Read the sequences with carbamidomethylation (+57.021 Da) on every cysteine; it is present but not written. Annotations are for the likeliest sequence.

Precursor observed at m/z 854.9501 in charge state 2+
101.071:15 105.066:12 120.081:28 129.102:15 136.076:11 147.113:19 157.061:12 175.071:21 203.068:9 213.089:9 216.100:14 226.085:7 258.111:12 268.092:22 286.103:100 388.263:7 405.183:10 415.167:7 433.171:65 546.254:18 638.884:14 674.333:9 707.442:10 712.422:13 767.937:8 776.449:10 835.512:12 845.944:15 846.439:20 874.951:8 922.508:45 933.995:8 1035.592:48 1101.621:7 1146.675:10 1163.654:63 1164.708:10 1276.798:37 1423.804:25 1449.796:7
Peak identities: 147.113 (y_1) | 922.508 (y_7) | 1035.592 (y_8) | 1163.654 (y_9) | 1423.804 (y_11) | 286.103 (b_2) | 433.171 (b_3) | 546.254 (b_4) | 129.102 (y_1-H2O) | 268.092 (b_2-H2O) | 415.167 (b_3-H2O) | 258.111 (a_2) | 845.944 (p-H2O^2) | 846.439 (p-NH3^2) | 216.100 (SQ internal) | 101.071 (Q immonium) | 120.081 (F immonium) | 136.076 (Y immonium)
Call: (ac)-DQFLQLSQYRQLK, high, 99%
Formula: C77H121N21O23 | Bonds covered: 6 of 12 | Source protein: GDH/6PGL endoplasmic bifunctional protein (H6PD, O95479) | Organism: Homo sapiens | Order not shown by the fragments: D1-Q2, S7-L12

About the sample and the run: The sample under study is from Homo sapiens. The protein sample was treated with trypsin for digestion. How were the ions fragmented? By HCD.